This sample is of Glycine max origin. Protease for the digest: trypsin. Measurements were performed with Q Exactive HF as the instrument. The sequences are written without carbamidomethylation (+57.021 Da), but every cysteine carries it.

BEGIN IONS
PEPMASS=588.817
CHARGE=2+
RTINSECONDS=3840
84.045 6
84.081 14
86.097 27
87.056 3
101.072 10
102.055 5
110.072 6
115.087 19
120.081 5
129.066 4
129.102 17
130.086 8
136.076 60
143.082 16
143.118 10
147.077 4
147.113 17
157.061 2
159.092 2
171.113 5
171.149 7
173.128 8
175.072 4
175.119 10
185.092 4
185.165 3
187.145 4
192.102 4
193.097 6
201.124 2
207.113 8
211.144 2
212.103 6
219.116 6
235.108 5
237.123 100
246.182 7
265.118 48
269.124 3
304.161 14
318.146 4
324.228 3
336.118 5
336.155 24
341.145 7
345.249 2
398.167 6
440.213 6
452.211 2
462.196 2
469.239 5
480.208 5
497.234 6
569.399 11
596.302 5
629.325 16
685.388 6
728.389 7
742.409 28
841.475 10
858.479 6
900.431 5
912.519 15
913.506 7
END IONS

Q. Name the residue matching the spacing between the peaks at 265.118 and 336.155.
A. gap=71.037; residue=alanine (A); residue mass=71.037

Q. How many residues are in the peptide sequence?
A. A total of 11 residues.

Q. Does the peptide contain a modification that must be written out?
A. None to report.

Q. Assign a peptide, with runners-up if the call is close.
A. TYAVGPNEVVK
Confidence: 99%

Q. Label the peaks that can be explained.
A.
84.05,imm. E-H2O
84.08,imm. K-NH3
87.06,imm. N
102.06,imm. E
129.10,y1-H2O
130.09,y1-NH3
136.08,imm. Y
143.12,internal AV-CO
147.11,y1
171.11,internal AV
207.11,internal YA-CO
212.10,internal PN
235.11,internal YA
237.12,a2
246.18,y2
265.12,b2
269.12,internal GPN
318.15,b3-H2O
336.16,b3
341.15,internal PNE
345.25,y3
398.17,internal GPNE
440.21,internal PNEV
685.39,y6
742.41,y7
841.48,y8
912.52,y9

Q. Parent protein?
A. LysM domain-containing protein (LOC100804190, I1K380), residues 88 to 98.

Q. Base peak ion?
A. The ion a2 gives the peak at m/z 237.123; it corresponds to the first 2 residues (TY), charge 1+, minus CO.